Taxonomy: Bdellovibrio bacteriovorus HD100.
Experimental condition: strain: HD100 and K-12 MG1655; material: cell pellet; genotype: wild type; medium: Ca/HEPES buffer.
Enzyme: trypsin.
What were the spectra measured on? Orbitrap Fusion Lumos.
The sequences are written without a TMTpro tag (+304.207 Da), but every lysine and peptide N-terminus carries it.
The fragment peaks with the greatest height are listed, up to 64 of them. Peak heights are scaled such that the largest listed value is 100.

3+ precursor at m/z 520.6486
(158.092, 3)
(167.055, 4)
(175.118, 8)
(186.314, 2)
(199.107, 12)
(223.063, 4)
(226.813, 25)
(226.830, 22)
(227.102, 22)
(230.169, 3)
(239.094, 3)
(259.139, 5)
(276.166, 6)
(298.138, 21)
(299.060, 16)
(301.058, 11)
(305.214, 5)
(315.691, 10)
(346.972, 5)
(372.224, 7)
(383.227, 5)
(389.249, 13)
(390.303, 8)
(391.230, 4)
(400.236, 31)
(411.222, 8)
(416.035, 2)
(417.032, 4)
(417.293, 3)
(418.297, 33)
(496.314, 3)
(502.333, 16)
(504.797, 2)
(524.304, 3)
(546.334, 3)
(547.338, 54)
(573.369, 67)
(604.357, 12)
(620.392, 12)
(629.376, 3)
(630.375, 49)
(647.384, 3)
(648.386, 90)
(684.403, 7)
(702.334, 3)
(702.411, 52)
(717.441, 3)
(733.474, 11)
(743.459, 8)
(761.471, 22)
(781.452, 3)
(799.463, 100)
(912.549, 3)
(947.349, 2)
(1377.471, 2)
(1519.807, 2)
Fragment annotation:
- 175.118: y1
- 276.166: y2
- 389.249: y3
- 502.333: y4
- 573.369: y5
- 702.411: y6
- 799.463: y7
- 400.236: y7++
- 912.549: y8
- 418.297: b1
- 547.338: b2
- 648.386: b3
- 761.471: b4
- 158.092: y1-NH3
- 259.139: y2-NH3
- 372.224: y3-NH3
- 684.403: y6-H2O
- 781.452: y7-H2O
- 391.230: y7-H2O++
- 630.375: b3-H2O
- 743.459: b4-H2O
- 390.303: a1
- 620.392: a3
- 733.474: a4
- 199.107: int PE-CO
- 227.102: int PE
- 298.138: int PEA
- 411.222: int LPEA
- 524.304: int PEAIL
- 305.214: whole tag
Rank 1: LETLPEAILTR, 0.99
Elemental formula: C64[13C]7H123N15[15N]2O21
Calculated mass: 1558.9255 Da
Mass error: -1.0 ppm
Matched intensity: 81%
Bond coverage: 10 of 10
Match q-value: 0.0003
Organism: Bdellovibrio bacteriovorus
Neutral mass: 1558.924 Da